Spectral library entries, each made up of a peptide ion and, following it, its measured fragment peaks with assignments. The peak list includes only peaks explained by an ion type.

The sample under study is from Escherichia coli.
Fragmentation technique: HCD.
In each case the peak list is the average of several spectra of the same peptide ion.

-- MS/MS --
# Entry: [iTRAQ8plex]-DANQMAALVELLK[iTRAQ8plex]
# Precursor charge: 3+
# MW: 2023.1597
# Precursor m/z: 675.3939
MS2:
101.07 17 immonium Q
102.06 16 immonium E
104.05 51 immonium M
305.21 30 intact tag
342.21 10 internal-LVE
420.24 20 b1
451.32 100 y1
491.27 10 b2
564.40 40 y2
605.32 13 b3
677.49 14 y3
733.38 45 b4
806.54 18 y4
864.42 12 b5
935.46 22 b6
1006.50 44 b7
1119.58 14 b8
Chance of being right: 99%

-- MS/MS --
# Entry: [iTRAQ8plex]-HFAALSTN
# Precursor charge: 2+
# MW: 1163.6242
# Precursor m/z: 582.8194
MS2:
110.07 67 immonium H
133.06 86 y1
217.08 16 y2-NH3
234.11 36 y2
366.21 100 b4^2
414.28 20 a1
442.27 86 b1
589.34 25 b2
660.38 29 b3
731.42 30 b4
Chance of being right: 99%

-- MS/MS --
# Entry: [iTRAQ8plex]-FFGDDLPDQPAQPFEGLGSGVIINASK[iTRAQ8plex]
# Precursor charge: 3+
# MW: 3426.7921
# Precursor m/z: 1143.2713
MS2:
101.07 23 immonium Q
141.10 24 internal-PA-CO
169.10 23 internal-PA
213.09 16 internal-PD
217.13 38 internal-PF-CO
245.13 35 internal-PF
277.12 7 internal-FE
297.16 58 internal-QPA
301.15 7 internal-GSGV
305.21 17 intact tag
334.14 10 internal-FEG
341.15 43 internal-PDQ
374.17 26 internal-PFE
424.29 6 a1
431.20 26 internal-PFEG
451.32 29 y1
452.28 32 b1
509.24 6 internal-PDQPA
538.35 34 y2
544.28 10 internal-PFEGL
599.35 15 b2
601.30 7 internal-PFEGLG
609.39 21 y3
637.30 9 internal-PDQPAQ
656.38 6 b3
670.32 7 internal-PAQPFE
723.43 43 y4
771.40 20 b4
836.52 39 y5
886.43 82 b5
949.60 35 y6
971.52 9 a6
999.51 100 b6
1048.67 7 y7
1105.69 17 y8
1192.73 11 y9
1211.60 38 b8
1249.75 28 y10
1311.66 8 a9
1339.66 63 b9
1419.85 13 y12
1507.75 13 b11
1635.81 28 b12
1793.02 16 y15
Chance of being right: 99%